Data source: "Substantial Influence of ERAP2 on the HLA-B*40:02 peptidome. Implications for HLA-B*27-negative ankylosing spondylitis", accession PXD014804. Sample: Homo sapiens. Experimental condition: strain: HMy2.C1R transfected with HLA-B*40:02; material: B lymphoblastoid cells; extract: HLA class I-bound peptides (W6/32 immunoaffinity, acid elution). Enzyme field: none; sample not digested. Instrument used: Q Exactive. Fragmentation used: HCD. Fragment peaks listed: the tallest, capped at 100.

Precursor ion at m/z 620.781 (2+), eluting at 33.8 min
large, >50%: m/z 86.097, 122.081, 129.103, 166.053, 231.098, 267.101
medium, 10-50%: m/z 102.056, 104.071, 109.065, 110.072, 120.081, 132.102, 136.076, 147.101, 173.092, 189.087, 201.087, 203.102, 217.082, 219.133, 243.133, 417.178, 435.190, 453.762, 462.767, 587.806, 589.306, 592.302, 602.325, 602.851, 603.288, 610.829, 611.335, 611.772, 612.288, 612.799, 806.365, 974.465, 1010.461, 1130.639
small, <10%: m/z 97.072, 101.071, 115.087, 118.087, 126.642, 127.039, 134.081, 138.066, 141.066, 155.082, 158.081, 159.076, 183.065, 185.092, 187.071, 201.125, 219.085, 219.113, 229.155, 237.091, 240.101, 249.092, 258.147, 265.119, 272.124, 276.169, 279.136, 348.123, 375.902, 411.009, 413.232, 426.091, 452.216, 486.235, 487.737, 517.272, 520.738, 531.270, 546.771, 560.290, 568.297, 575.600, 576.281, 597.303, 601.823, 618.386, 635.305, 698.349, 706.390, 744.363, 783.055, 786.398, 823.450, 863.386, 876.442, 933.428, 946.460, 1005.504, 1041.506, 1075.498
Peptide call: TEFKEGNPATM(ox)
Estimated confidence: firm, 99%
Other possibilities: nothing close
PTMs: oxidation on M11; Chemical formula: C52H81N13O20S; Intensity explained: 32%; Bond coverage: 7 of 10; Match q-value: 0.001; Organism: Homo sapiens; Residues whose order the peaks leave open: T1-E2, K4-E5, G6-N7
Peak labels:
166.05 y1
267.10 y2
435.19 y4
863.39 y8
1010.46 y9
231.10 b2
635.31 b5
806.37 b7
452.22 b8++
974.47 b9
487.74 b9++
1075.50 b10
249.09 y2-H2O
417.18 y4-H2O
203.10 a2
946.46 a9
611.77 prec-H2O++
102.06 imm. E
120.08 imm. F